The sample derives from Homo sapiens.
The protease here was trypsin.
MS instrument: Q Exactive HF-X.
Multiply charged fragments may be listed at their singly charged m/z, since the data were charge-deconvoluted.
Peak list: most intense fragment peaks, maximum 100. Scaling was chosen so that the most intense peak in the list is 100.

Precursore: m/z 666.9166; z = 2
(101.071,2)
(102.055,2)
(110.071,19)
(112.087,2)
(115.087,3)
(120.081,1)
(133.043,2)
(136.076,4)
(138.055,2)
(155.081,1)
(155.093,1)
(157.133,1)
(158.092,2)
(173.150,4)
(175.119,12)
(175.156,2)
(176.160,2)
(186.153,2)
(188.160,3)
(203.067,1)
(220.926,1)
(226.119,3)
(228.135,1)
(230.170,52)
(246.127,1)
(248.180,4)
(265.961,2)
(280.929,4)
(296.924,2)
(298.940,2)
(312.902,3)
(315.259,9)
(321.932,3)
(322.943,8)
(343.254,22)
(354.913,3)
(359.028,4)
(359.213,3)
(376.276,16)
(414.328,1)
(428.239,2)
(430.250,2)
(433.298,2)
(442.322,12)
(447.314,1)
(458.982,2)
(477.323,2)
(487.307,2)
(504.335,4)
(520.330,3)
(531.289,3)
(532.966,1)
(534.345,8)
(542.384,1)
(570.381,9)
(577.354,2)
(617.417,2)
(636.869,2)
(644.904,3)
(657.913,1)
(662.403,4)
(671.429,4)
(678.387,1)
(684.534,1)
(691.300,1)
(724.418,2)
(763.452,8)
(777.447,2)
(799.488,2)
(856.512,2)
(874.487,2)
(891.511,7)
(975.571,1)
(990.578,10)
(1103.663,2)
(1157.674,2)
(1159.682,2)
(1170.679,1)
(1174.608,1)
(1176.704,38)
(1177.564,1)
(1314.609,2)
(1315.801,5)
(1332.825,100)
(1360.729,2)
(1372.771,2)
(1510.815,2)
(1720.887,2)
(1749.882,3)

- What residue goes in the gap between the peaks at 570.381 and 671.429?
  The observed gap, 101.048, agrees with the residue mass of threonine (T), 101.048.

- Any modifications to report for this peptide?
  Yes. On the peptide: a TMT 6/10/11-plex tag on the N-terminus and a TMT 6/10/11-plex tag on K8.

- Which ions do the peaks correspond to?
  101.071 imm. Q | 230.170 whole tag | 315.259 a1 | 343.254 b1 | 376.276 y1 | 414.328 a2 | 442.322 b2 | 477.323 y2 | 534.345 y3 | 542.384 a3 | 570.381 b3 | 657.913 parent-H2O^2 | 662.403 y4 | 671.429 b4 | 763.452 y5 | 799.488 b5 | 856.512 b6 | 874.487 y6-NH3 | 891.511 y6 | 990.578 y7 | 1332.825 parent

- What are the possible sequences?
  (tmt)-LVQTQGTK(tmt) (confident)

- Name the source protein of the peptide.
  Probable helicase with zinc finger domain (HELZ, P42694), residues 544 to 551.

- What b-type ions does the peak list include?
  b1, b2, b3, b4, b5 and b6.